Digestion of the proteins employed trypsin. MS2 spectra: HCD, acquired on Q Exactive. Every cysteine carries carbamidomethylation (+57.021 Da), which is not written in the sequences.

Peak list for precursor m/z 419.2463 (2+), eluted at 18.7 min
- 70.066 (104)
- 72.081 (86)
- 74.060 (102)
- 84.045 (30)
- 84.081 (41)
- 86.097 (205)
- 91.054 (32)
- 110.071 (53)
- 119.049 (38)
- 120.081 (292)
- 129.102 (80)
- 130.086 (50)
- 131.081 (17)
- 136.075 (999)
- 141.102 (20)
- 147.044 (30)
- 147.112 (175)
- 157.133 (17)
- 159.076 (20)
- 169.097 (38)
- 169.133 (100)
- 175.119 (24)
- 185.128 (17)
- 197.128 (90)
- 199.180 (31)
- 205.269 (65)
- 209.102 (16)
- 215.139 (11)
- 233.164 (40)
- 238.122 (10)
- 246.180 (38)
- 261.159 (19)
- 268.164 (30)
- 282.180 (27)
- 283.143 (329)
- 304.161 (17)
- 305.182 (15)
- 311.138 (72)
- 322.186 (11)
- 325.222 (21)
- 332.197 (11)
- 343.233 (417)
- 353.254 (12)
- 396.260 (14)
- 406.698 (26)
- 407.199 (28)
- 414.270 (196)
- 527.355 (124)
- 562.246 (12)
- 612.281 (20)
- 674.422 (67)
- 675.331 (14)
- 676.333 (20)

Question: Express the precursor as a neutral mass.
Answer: First m/z − 1.00728, then × 2: 836.478 Da.

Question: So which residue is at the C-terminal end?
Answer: That is lysine (K).

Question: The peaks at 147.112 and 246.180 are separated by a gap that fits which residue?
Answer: Here the gap is 99.068, a match for valine (V) with its residue mass of 99.068.

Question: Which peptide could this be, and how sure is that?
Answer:
#1 YFIAPVK, probability 99%

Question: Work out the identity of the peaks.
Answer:
Y immonium 136.075
y3 343.233
a2 283.143
F immonium 120.081
L/I immonium 86.097
y4 414.270
y1 147.112
y5 527.355
P immonium 70.066
int. PV-CO 169.133
int. PV 197.128
V immonium 72.081
y1-H2O 129.102
b2 311.138
y6 674.422
y1-NH3 130.086
K-NH3 immonium 84.081
int. FI-CO 233.164
int. AP 169.097
y2 246.180
int. APV 268.164
int. IAP 282.180
y3-H2O 325.222
int. AP-CO 141.102
int. FI 261.159
int. IA 185.128
int. IA-CO 157.133
y4-H2O 396.260
int. FIA 332.197